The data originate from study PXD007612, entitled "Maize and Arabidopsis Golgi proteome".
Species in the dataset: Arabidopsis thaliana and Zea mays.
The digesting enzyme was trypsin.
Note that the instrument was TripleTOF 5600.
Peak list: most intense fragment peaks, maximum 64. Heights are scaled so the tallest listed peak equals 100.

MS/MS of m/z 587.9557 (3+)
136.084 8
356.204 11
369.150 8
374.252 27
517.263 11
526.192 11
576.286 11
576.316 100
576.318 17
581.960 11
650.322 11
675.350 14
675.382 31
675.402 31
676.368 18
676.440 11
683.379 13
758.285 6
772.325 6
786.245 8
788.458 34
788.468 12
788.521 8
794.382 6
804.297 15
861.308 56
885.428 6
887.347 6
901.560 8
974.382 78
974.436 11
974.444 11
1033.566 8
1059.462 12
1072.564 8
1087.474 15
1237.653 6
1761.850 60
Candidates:
  SDGHEDYGLLVSDKAR, 99%
Formula: C74H116N22O28; Calculated monoisotopic mass: 1760.8329 Da; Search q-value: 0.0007
Interpreted peaks: 374.252: y3, 576.316: y5, 675.382: y6, 788.458: y7, 901.560: y8, 683.379: y12++, 526.192: b5, 804.297: b7, 861.308: b8, 974.382: b9, 1087.474: b10, 794.382: b15++, 786.245: b7-H2O, 581.960: precursor-H2O+++, 1761.850: precursor